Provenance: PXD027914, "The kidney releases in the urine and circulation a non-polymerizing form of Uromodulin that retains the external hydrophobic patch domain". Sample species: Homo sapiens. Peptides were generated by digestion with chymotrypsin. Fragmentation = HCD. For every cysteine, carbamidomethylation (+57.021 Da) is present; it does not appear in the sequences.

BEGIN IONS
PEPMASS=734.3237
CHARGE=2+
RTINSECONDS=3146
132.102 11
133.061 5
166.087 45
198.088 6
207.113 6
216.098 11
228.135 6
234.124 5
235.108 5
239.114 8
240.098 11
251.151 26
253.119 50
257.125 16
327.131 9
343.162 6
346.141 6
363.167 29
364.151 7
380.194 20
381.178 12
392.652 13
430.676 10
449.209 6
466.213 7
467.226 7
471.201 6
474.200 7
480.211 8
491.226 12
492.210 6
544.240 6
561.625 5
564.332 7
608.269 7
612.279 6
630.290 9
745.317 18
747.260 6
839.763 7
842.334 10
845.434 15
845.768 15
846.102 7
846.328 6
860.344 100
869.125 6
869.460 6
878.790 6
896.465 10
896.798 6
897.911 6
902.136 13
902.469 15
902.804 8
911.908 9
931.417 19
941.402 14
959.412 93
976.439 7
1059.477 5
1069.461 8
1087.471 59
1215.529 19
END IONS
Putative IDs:
#1 LHESYDDVQQSF: 99%
Modified residues: none
Calculated mass: 1466.6314 Da
Explained intensity: 72%
Bonds covered: 10 of 11
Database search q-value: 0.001
Species: Homo sapiens
Residues the ladder does not order: L1-H2
Peak annotations: {"166.087": "y1", "253.119": "y2", "381.178": "y3", "251.151": "b2", "380.194": "b3", "467.226": "b4", "630.290": "b5", "745.317": "b6", "860.344": "b7", "430.676": "b7²⁺", "959.412": "b8", "480.211": "b8²⁺", "1087.471": "b9", "544.240": "b9²⁺", "1215.529": "b10", "608.269": "b10²⁺", "235.108": "y2-H2O", "363.167": "y3-H2O", "364.151": "y3-NH3", "491.226": "y4-H2O", "492.210": "y4-NH3", "612.279": "b5-H2O", "842.334": "b7-H2O", "941.402": "b8-H2O", "471.201": "b8-H2O²⁺", "1069.461": "b9-H2O", "931.417": "a8", "1059.477": "a9", "198.088": "int(QS-H2O)", "216.098": "int(QS)", "228.135": "int(VQ)", "257.125": "int(QQ)", "343.162": "int(DVQ)"}